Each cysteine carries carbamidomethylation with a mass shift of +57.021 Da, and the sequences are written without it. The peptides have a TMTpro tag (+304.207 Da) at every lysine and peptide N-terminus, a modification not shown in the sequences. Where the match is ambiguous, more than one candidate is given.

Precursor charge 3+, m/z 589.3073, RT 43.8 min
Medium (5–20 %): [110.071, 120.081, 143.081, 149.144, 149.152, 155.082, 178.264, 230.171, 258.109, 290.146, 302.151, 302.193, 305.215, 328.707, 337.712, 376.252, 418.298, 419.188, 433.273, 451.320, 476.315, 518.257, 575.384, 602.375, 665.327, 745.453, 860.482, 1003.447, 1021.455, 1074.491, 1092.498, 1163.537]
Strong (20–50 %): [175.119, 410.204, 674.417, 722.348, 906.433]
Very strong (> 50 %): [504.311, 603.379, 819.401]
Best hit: AGAVAADSPGFVEDR [99%]
PTMs: only the fixed ones
Molecular formula: C70[13C]7H121N19[15N]2O26
Precursor error: +1.9 ppm
Matched intensity: 88%
Bond coverage: 14 of 14
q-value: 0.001
Source protein: Complex I assembly factor TIMMDC1, mitochondrial (Timmdc1, Q8BUY5)
Position in protein: 25-39
Protein's organism: Mus musculus
Specificity: one end was not made by the enzyme
Order not shown by the fragments: none
Marked peaks:
immonium F: 120.081
internal AA: 143.081
internal PG: 155.082
y1+: 175.119
internal AAD: 258.109
y2+: 290.146
internal PGF: 302.151
tag ion: 305.215
b1+: 376.252
y7++: 410.204
y3+: 419.188
b2+: 433.273
a3+: 476.315
b3+: 504.311
y4+: 518.257
a4+: 575.384
b4+: 603.379
y5+: 665.327
b5+: 674.417
y6+: 722.348
b6+: 745.453
y7+: 819.401
b7+: 860.482
y8+: 906.433
y9-H2O+: 1003.447
y9+: 1021.455
y10-H2O+: 1074.491
y10+: 1092.498
y11+: 1163.537

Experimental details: The sample was taken from Mus musculus. Conditions of this sample: material: heart. Protein digestion was performed with trypsin. MS instrument: Orbitrap Fusion Lumos | fragmentation: HCD.